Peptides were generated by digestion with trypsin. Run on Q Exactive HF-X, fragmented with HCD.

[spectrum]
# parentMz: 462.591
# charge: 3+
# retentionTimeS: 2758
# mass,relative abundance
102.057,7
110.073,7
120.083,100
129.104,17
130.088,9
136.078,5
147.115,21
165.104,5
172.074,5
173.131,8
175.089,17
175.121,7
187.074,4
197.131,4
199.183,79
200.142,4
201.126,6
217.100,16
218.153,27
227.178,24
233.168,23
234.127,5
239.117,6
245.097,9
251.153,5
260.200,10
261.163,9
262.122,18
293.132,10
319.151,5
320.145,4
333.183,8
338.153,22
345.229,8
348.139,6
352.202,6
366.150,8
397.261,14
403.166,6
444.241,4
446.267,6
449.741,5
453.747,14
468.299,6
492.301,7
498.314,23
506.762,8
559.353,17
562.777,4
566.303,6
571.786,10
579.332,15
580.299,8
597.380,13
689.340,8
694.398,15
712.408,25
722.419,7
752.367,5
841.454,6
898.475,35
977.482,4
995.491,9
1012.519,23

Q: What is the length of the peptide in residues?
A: A total of 12 residues.

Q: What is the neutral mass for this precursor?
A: 1384.751 Da, obtained as 3 × (m/z − 1.00728).

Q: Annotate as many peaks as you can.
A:
147.115: y1
260.200: y2
397.261: y3
498.314: y4
597.380: y5
712.408: y6
841.454: y7
898.475: y8
449.741: y8++
1012.519: y9
506.762: y9++
580.299: y10++
227.178: b2
129.104: y1-H2O
130.088: y1-NH3
694.398: y6-H2O
995.491: y9-NH3
571.786: y10-NH3++
199.183: a2
172.074: internal NG
173.131: internal VT-CO
187.074: internal GE
201.126: internal VT
233.168: internal LF-CO
234.127: internal FN-CO
239.117: internal TH
251.153: internal HL
261.163: internal LF
262.122: internal FN
352.202: internal THL
102.057: imm. E
110.073: imm. H
120.083: imm. F

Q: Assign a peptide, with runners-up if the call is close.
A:
1. ILFNGEDVTHLK (high, 99%)

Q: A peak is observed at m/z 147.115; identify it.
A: The peak at m/z 147.115 is y1: the last residue (K), charge 1+.